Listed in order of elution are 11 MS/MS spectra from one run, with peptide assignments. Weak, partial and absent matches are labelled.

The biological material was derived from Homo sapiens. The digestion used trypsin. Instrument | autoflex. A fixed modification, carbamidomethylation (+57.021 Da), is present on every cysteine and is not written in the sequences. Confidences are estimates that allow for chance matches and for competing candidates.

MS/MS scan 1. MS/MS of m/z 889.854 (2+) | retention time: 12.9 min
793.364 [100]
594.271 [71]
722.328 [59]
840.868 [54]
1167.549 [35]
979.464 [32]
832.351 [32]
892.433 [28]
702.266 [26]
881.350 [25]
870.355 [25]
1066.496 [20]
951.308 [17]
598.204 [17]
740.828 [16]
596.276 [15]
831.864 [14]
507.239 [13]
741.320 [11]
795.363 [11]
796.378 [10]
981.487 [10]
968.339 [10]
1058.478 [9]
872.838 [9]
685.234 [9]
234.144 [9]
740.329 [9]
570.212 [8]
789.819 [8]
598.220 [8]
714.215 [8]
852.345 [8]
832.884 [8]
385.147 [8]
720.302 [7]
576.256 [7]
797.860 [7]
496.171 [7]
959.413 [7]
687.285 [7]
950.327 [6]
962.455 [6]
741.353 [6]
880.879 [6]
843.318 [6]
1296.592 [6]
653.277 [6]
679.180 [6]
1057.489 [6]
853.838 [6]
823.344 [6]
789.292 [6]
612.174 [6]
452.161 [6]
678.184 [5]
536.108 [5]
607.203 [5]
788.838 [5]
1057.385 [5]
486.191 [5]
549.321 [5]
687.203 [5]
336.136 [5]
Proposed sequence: SNNS[Phospho]ETSSVAQSGSESK
Assignment confidence: 80%
Other possibilities: S[Phospho]NNSETSSVAQSGSESK (prob. 15%)
Fragment assignments for the first candidate: 234.144 y2; 507.239 y5; 594.271 y6; 722.328 y7; 793.364 y8; 892.433 y9; 979.464 y10; 1066.496 y11; 1167.549 y12; 1296.592 y13; 1057.385 b10; 576.256 y6-H2O; 740.329 y15-H3PO4++; 385.147 b4-H3PO4; 702.266 b7-H3PO4; 789.292 b8-H3PO4; 968.339 b9-H2O; 840.868 precursor-H3PO4++

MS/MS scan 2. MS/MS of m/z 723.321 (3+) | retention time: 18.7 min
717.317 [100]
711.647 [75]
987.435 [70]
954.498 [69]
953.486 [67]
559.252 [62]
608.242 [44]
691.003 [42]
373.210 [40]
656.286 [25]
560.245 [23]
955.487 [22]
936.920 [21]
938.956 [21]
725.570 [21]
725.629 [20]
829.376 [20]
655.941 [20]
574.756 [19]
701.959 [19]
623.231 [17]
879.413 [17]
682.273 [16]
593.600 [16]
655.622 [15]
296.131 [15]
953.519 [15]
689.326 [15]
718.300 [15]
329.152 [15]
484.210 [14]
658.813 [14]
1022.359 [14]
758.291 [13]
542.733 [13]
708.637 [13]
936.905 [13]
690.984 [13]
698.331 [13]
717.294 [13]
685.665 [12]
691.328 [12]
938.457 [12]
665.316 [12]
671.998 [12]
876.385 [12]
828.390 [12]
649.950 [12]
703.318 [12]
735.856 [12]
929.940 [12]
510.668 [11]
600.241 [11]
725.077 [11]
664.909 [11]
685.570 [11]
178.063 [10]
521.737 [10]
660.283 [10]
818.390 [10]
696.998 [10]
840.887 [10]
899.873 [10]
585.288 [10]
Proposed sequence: GHTDTEGRPPS[Phospho]PPPTSTPEK
Assignment confidence: 85%
Formula: C88H139N26O36P
Species: Homo sapiens
Order not shown by the fragments: G1-H2, T5-G7, R8-S11, P12-T17, P18-K20
Fragment assignments: 373.210 y3; 953.486 y9; 735.856 y13++; 879.413 y16++; 936.920 y17++; 987.435 y18++; 296.131 b3; 608.242 b11++; 938.457 y18-H3PO4++; 623.231 b6-H2O; 559.252 b11-H3PO4++; 717.317 precursor-H2O+++; 938.956 y18-H3PO4++ isotope; 954.498 y9 isotope

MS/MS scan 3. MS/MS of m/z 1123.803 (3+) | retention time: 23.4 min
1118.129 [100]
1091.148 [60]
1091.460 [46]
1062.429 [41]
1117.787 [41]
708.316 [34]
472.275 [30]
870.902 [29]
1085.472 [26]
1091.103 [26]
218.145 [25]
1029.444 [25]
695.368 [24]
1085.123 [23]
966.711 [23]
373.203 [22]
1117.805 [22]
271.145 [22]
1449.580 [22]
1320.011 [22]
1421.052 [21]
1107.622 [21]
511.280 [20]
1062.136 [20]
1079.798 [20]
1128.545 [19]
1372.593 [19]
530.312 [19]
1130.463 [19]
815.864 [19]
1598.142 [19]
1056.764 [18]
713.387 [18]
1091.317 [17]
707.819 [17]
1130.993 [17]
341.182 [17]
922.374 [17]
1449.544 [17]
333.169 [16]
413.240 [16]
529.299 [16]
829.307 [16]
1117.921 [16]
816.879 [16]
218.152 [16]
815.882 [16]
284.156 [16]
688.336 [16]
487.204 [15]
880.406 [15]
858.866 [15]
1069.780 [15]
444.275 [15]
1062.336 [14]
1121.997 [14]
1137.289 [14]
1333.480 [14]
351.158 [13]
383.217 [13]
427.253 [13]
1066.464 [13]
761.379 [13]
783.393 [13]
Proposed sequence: VSTLAGPSSDDENEEES[Phospho]KPEKEDEPQEDAK
Assignment confidence: 55%
Fragment assignments: 218.152 y2; 707.819 y12++; 1421.052 y24++; 1449.580 y25++; 472.275 b5; 529.299 b6; 713.387 b8; 1091.460 b20++; 870.902 y15-H3PO4++; 1320.011 y22-H2O++; 511.280 b6-H2O; 695.368 b8-H2O; 1091.148 precursor-H3PO4+++; 1117.805 precursor-H2O+++; 1118.129 precursor-NH3+++

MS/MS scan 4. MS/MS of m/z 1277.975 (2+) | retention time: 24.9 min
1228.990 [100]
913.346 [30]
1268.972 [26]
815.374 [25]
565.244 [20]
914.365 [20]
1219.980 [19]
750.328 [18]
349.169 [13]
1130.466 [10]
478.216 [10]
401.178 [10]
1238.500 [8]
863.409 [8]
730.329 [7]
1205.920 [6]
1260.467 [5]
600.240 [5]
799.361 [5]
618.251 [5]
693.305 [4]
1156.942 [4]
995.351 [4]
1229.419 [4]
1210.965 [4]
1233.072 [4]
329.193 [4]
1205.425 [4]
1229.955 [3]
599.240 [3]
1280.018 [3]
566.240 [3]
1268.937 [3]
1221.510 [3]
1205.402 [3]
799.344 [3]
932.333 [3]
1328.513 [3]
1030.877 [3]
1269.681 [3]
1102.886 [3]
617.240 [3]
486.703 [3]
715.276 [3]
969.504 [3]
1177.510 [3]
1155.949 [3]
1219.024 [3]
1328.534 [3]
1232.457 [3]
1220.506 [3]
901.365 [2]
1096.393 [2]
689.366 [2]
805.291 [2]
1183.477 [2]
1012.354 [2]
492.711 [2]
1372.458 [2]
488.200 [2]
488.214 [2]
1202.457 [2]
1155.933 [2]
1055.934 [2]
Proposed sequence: ERDSELS[Phospho]DTDSGCCLGQSESDK
Assignment confidence: 85%
Other possibilities: ERDSELSDTDS[Phospho]GCCLGQSESDK (prob. 5%)
Formula: C93H152N29O49PS2
Species: Homo sapiens
Order not shown by the fragments: E1-D3, E5-L6, S7-D8, T9-G12, S20-K22
Fragment assignments for the first candidate: 349.169 y3; 478.216 y4; 565.244 y5; 693.305 y6; 750.328 y7; 863.409 y8; 1183.477 y10; 401.178 b3; 488.214 b4; 730.329 b6; 1012.354 b8; 599.240 b5-H2O; 799.361 b7-H3PO4; 995.351 b8-NH3; 1096.393 b9-NH3; 1130.466 b10-H3PO4; 1030.877 b18-NH3++; 1155.933 b21-H3PO4++; 1228.990 precursor-H3PO4++; 1268.972 precursor-H2O++

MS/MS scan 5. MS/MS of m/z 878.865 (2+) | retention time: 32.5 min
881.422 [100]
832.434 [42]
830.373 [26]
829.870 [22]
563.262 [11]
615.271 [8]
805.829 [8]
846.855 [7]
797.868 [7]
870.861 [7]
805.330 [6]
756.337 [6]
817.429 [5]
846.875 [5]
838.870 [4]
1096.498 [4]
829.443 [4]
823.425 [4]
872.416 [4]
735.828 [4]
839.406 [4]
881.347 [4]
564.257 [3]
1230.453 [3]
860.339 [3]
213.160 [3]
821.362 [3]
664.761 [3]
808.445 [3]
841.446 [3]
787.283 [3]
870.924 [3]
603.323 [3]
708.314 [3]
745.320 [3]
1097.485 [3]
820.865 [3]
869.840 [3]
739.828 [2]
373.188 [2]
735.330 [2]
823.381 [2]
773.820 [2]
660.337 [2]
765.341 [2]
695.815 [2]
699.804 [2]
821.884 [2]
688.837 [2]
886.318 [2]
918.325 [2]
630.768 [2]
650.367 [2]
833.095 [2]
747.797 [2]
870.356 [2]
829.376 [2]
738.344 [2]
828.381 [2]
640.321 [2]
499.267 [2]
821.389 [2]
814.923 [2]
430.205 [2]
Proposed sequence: FPQGPPSQMGS[Phospho]PM[Oxidation]GSR
Assignment confidence: 90%
Formula: C70H110N21O26PS2
Species: Homo sapiens
Order not shown by the fragments: P2-Q3, P5-Q8, G10-S11, P12-R16
Fragment assignments: 563.262 y5; 787.283 y7; 918.325 y8; 805.330 y15++; 373.188 b3; 430.205 b4; 839.406 b8; 499.267 y5-CH4SO; 615.271 y12-H3PO4++; 747.797 y14-H2O++; 756.337 y15-H3PO4++; 821.389 b8-H2O; 1096.498 b11-H3PO4; 829.870 precursor-H3PO4++; 870.356 precursor-NH3++; 805.829 y15++ isotope; 830.373 precursor-H3PO4++ isotope

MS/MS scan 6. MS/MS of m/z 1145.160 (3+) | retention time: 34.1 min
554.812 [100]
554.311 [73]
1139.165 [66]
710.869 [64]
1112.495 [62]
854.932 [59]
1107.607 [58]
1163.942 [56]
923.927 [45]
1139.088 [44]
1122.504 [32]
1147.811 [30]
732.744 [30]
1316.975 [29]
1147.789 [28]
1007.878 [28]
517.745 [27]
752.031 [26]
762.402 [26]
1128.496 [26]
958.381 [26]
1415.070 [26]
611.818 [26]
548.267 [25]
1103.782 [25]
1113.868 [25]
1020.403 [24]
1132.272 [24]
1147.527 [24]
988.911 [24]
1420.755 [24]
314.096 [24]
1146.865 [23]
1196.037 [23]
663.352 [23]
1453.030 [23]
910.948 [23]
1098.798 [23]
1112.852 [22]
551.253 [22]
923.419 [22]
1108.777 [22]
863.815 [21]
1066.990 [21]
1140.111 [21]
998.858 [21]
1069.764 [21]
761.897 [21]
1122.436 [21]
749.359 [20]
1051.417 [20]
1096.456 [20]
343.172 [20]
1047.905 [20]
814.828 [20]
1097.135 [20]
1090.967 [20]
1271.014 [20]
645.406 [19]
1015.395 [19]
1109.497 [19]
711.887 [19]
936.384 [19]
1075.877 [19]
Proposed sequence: GERPTMQEQEDS[Phospho]EEGETPTDPSAAHDGIVIK
Assignment confidence: 40%
Other possibilities: GERPT[Phospho]MQEQEDSEEGETPTDPSAAHDGIVIK (prob. 15%)
Fragment assignments for the first candidate: 1107.607 y11; 554.311 y11++; 611.818 y12++; 1420.755 y14; 710.869 y14++; 1066.990 y20++; 343.172 b3; 863.815 b14++; 1163.942 b20++; 1453.030 b26++; 814.828 b14-H3PO4++; 958.381 b17-H3PO4++; 998.858 b17-NH3++; 1112.495 precursor-H3PO4+++; 1139.165 precursor-H2O+++; 554.812 y11++ isotope

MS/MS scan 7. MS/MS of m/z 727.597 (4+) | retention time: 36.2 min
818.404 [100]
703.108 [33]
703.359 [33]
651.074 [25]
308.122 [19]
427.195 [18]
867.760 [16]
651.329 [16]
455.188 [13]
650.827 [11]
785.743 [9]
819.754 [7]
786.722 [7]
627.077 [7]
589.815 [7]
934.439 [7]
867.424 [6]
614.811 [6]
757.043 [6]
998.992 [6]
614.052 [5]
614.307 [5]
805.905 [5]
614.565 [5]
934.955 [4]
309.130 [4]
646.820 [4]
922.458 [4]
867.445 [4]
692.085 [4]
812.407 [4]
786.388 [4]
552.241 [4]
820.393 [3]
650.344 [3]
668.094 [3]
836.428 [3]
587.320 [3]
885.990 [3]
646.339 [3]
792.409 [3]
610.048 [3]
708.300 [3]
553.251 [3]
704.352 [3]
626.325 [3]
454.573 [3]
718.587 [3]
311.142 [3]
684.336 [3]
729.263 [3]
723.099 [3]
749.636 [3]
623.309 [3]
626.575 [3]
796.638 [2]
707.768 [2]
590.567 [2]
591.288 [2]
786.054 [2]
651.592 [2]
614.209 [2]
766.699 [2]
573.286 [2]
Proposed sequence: SGYFPSSSVKPCPVDGRPPISRPPS[Phospho]R
Assignment confidence: 50%
Other possibilities: SGYFPSSSVKPCPVDGRPPIS[Phospho]RPPSR (prob. 40%)
Species: Homo sapiens
Fragment assignments for the first candidate: 805.905 y14++; 934.439 y16++; 623.309 y16+++; 757.043 y20+++; 786.054 y21+++; 818.404 y22+++; 867.424 y23+++; 308.122 b3; 455.188 b4; 552.241 b5; 708.300 b7-H2O; 427.195 a4; 703.108 precursor-H3PO4++++; 723.099 precursor-H2O++++; 703.359 precursor-H3PO4++++ isotope; 786.388 y21+++ isotope; 786.722 y21+++ 2nd isotope; 867.760 y23+++ isotope

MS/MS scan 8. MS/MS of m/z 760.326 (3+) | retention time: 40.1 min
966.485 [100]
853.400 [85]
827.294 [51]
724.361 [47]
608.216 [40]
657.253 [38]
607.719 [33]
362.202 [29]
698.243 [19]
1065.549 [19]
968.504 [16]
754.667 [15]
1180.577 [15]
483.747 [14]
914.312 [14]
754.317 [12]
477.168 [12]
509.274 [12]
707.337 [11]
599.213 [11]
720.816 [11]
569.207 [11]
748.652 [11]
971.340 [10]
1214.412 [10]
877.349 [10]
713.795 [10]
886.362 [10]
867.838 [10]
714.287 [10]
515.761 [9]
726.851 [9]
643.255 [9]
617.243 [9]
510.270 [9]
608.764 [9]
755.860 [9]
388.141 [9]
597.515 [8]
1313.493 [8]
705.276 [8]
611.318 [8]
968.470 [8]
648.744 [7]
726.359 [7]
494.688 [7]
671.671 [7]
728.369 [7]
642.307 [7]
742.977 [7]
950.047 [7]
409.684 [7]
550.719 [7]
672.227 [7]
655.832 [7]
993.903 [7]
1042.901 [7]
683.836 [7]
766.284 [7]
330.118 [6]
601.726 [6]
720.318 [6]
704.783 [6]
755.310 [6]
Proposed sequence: RSS[Phospho]SAEESGQDVLENTFSQK
Assignment confidence: 35%
Other possibilities: RS[Phospho]SSAEESGQDVLENTFSQK (prob. 30%); RSSS[Phospho]AEESGQDVLENTFSQK (prob. 30%)
Species: Homo sapiens
Fragment assignments for the first candidate: 362.202 y3; 509.274 y4; 724.361 y6; 853.400 y7; 966.485 y8; 483.747 y8++; 1065.549 y9; 1180.577 y10; 726.851 y13++; 569.207 b5; 698.243 b6; 827.294 b7; 914.312 b8; 971.340 b9; 1214.412 b11; 607.719 b11++; 1313.493 b12; 657.253 b12++; 713.795 b13++; 707.337 y6-NH3; 477.168 b9-H2O++; 599.213 b11-NH3++; 648.744 b12-NH3++; 704.783 b13-H2O++; 705.276 b13-NH3++; 877.349 b16-NH3++; 993.903 b18-H2O++; 754.317 precursor-H2O+++; 754.667 precursor-NH3+++; 608.216 b11++ isotope

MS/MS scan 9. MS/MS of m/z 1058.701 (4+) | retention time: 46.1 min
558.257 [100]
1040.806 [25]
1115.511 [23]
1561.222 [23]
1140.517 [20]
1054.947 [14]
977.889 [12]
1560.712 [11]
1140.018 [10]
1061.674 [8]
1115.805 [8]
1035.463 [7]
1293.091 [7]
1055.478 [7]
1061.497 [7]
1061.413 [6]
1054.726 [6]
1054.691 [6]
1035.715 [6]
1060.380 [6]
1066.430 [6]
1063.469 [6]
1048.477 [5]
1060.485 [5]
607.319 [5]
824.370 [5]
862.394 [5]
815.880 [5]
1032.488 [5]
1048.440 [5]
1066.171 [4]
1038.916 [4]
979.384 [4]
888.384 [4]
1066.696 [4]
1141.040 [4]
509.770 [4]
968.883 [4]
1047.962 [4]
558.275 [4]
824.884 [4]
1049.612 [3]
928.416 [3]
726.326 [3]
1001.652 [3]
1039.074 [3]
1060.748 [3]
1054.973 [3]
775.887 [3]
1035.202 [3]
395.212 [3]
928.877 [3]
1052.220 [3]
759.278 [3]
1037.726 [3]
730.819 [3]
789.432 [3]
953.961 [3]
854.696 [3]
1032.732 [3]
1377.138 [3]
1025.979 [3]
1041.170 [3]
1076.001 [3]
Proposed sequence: EKDAESVECPDADS[Phospho]LNIPDVDEEGYSIKPETNQNDTK
Assignment confidence: 40%
Fragment assignments: 862.394 y15++; 1140.018 y20++; 888.384 b8; 1048.440 b9; 928.416 b17-H3PO4++; 968.883 b17-NH3++; 1140.517 y20++ isotope

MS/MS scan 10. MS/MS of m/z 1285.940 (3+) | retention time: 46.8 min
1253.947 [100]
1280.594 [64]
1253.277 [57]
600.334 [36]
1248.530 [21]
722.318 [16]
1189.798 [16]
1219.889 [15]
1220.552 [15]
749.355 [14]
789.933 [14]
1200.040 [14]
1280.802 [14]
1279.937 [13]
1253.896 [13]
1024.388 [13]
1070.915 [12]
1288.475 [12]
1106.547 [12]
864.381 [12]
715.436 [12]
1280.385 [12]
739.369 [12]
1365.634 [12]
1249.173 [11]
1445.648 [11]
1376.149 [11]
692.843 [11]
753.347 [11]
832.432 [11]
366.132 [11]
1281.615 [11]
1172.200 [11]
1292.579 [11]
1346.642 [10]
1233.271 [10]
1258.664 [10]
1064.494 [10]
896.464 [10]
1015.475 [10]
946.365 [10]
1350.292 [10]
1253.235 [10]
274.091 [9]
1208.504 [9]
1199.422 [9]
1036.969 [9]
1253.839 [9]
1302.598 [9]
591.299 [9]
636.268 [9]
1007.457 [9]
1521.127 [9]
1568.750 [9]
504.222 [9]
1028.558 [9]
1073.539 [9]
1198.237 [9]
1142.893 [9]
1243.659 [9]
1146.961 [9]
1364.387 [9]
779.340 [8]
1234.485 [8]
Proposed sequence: T[Phospho]PSRLSDGLVPSQGNIEHSADGPPVVTAEDASLEDSK
Assignment confidence: 55%
Fragment assignments: 591.299 y5; 749.355 y7; 864.381 y8; 1064.494 y10; 722.318 b6; 1007.457 b9; 504.222 b9++; 1346.642 y13-NH3; 739.369 b7-H3PO4; 1253.277 precursor-H3PO4+++; 1279.937 precursor-H2O+++

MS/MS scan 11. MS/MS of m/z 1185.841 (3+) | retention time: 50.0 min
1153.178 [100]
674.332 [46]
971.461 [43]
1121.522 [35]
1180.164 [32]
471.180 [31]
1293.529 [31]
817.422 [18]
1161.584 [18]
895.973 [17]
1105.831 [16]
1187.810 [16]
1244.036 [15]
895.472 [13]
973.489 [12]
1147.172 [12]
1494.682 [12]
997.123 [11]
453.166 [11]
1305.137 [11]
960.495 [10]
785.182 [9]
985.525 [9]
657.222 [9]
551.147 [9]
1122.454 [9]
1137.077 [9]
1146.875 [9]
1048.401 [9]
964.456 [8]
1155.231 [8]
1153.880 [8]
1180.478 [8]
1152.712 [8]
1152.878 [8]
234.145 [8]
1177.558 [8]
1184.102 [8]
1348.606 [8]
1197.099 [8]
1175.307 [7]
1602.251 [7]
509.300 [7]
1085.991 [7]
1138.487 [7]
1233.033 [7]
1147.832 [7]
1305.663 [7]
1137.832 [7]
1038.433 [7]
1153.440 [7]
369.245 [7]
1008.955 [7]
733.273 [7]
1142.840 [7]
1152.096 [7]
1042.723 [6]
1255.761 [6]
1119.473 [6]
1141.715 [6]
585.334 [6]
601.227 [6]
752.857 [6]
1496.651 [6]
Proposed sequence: GSGES[Phospho]APSDTDAS[Phospho]SEVERPGPGQILPAEPLDDSK
Assignment confidence: 10%
Other possibilities: GSGES[Phospho]APSDTDASS[Phospho]EVERPGPGQILPAEPLDDSK (prob. 10%); GS[Phospho]GESAPSDTDAS[Phospho]SEVERPGPGQILPAEPLDDSK (prob. 10%); GS[Phospho]GESAPSDTDASS[Phospho]EVERPGPGQILPAEPLDDSK (prob. 10%)
Fragment assignments for the first candidate: 234.145 y2; 674.332 y6; 971.461 y9; 817.422 y16++; 895.472 y17++; 471.180 b6-H3PO4; 551.147 b6-H2O; 1244.036 b25-H3PO4++; 1153.178 precursor-H3PO4+++; 1180.164 precursor-NH3+++; 895.973 y17++ isotope